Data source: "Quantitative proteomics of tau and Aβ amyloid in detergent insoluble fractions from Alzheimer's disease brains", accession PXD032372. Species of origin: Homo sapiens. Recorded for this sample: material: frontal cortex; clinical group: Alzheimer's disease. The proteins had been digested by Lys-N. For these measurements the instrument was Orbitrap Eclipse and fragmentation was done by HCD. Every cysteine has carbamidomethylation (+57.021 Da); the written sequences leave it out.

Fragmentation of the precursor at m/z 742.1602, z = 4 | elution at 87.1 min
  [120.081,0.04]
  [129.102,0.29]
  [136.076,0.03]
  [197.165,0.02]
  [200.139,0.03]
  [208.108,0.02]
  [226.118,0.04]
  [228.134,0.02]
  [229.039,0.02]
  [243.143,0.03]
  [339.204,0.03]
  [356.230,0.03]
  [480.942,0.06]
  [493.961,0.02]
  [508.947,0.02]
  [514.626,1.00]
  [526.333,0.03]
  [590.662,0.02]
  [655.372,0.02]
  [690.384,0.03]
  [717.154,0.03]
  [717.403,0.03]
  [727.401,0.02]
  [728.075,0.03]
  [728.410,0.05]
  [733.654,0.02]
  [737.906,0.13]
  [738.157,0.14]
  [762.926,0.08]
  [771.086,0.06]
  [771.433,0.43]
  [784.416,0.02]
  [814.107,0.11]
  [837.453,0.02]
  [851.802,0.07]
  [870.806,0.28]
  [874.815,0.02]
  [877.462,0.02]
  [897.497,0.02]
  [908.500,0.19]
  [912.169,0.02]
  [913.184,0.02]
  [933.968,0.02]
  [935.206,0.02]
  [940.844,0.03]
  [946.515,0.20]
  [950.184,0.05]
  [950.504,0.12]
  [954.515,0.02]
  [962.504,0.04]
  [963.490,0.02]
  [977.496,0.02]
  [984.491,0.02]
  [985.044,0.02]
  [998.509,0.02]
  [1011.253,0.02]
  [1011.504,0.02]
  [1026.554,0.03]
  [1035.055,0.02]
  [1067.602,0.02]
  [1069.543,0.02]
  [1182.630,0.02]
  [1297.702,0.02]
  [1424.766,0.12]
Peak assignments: y8 = 962.504, y13^2 = 771.433, y13^3 = 514.626, y15^3 = 590.662, y18^2 = 1035.055, y18^3 = 690.384, y19^3 = 728.075, y20^3 = 771.086, y21^3 = 814.107, y22^3 = 851.802, y23^3 = 870.806, y24^3 = 908.500, y25^3 = 946.515, b2 = 243.143, b3 = 356.230, b5 = 526.333, b6 = 655.372, b7 = 784.416, b8 = 897.497, b9 = 954.515, b10 = 1067.602, b13 = 1424.766, y13-NH3^2 = 762.926, y18-NH3^2 = 1026.554, b2-NH3 = 226.118, b3-NH3 = 339.204, parent-NH3^4 = 737.906, int. NL-CO = 200.139, int. NL = 228.134, immonium F = 120.081, y19^3+i = 728.410, parent-NH3^4+i = 738.157
Possible peptides:
1. KNLGLEELGIELDPRGRIPVNTRFQT, probability 99%
Modifications: none | Formula: C130H217N39O40 | Calculated mass: 2964.6145 Da | Precursor error: -0.9 ppm | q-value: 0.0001 | Taxon: Homo sapiens | Neutral mass: 2964.612 Da